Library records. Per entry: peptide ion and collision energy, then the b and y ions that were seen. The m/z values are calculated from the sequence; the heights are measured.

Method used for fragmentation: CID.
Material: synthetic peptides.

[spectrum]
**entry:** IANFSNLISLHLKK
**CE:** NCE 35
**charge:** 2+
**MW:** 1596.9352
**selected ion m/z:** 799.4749
275.208 10 [y2]
299.171 9 [b3]
388.292 13 [y3]
419.779 3 [y7^2]
446.240 10 [b4]
525.351 34 [y4]
533.272 6 [b5]
576.859 9 [y10^2]
638.435 25 [y5]
647.315 14 [b6]
650.393 23 [y11^2]
662.375 3 [b12^2]
707.414 68 [y12^2]
725.467 100 [y6]
726.422 82 [b13^2]
742.933 42 [y13^2]
760.399 26 [b7]
838.551 55 [y7]
873.483 18 [b8]
951.635 28 [y8]
960.515 5 [b9]
1065.678 33 [y9]
1073.599 5 [b10]
1152.710 69 [y10]
1210.658 19 [b11]
1299.778 16 [y11]
1323.742 25 [b12]
1413.821 6 [y12]
1451.837 12 [b13]
1484.858 1 [y13]

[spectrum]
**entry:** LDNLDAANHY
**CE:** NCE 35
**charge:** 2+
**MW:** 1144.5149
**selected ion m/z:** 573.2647
182.081 3 [y1]
229.118 13 [b2]
319.140 7 [y2]
343.161 30 [b3]
433.183 18 [y3]
456.245 23 [b4]
459.209 10 [y8^2]
482.728 12 [b9^2]
504.220 36 [y4]
516.723 1 [y9^2]
642.309 9 [b6]
690.284 100 [y6]
713.346 5 [b7]
803.368 18 [y7]
827.389 2 [b8]
917.411 33 [y8]
964.448 5 [b9]
1032.438 7 [y9]

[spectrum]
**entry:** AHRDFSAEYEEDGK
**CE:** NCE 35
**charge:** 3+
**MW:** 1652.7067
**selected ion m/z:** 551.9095
183.106 2 [b3^2]
204.134 20 [y2]
209.103 6 [b2]
240.619 4 [b4^2]
314.154 9 [b5^2]
319.161 11 [y3]
357.670 28 [b6^2]
365.204 2 [b3]
370.659 23 [y6^2]
393.188 39 [b7^2]
435.180 2 [y7^2]
448.204 32 [y4]
457.709 100 [b8^2]
470.698 5 [y8^2]
480.231 8 [b4]
514.214 3 [y9^2]
539.241 31 [b9^2]
577.246 42 [y5]
587.749 1 [y10^2]
603.762 30 [b10^2]
627.300 11 [b5]
645.262 1 [y11^2]
668.284 10 [b11^2]
714.332 15 [b6]
723.313 38 [y12^2]
725.797 50 [b12^2]
740.310 88 [y6]
754.308 10 [b13^2]
785.369 24 [b7]
791.842 2 [y13^2]
869.352 32 [y7]
914.411 26 [b8]
940.389 12 [y8]
1027.422 3 [y9]
1077.475 3 [b9]

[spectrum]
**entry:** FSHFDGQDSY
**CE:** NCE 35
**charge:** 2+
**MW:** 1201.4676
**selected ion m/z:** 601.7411
182.081 17 [y1]
235.108 3 [b2]
269.113 24 [y2]
372.167 5 [b3]
384.140 9 [y3]
410.175 1 [b7^2]
467.688 13 [b8^2]
484.691 4 [y8^2]
511.204 100 [b9^2]
512.199 21 [y4]
519.235 18 [b4]
528.207 3 [y9^2]
569.220 13 [y5]
634.262 14 [b5]
684.247 5 [y6]
691.283 4 [b6]
819.342 37 [b7]
831.316 5 [y7]
934.369 36 [b8]
968.374 1 [y8]
1021.401 44 [b9]

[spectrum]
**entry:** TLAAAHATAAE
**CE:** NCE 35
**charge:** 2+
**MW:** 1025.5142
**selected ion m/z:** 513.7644
148.060 7 [y1]
215.139 30 [b2]
219.098 17 [y2]
286.176 10 [b3]
290.135 13 [y3]
300.143 4 [y6^2]
357.213 10 [b4]
369.201 2 [b8^2]
391.182 5 [y4]
404.719 9 [b9^2]
406.698 10 [y9^2]
428.250 5 [b5]
440.238 40 [b10^2]
462.219 3 [y5]
463.241 3 [y10^2]
565.309 3 [b6]
599.278 7 [y6]
636.346 4 [b7]
670.315 18 [y7]
737.394 36 [b8]
741.353 17 [y8]
808.431 48 [b9]
812.390 100 [y9]
879.468 83 [b10]

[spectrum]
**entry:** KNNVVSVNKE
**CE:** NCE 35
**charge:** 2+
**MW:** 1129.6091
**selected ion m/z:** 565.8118
243.145 41 [b2]
276.155 29 [y2]
338.187 6 [y6^2]
357.188 6 [b3]
390.198 41 [y3]
456.257 41 [b4]
489.267 18 [y4]
492.285 12 [b9^2]
501.764 24 [y9^2]
555.325 94 [b5]
576.299 82 [y5]
642.357 24 [b6]
675.367 88 [y6]
741.425 88 [b7]
774.436 18 [y7]
855.468 71 [b8]
888.479 29 [y8]
983.563 18 [b9]
1002.521 100 [y9]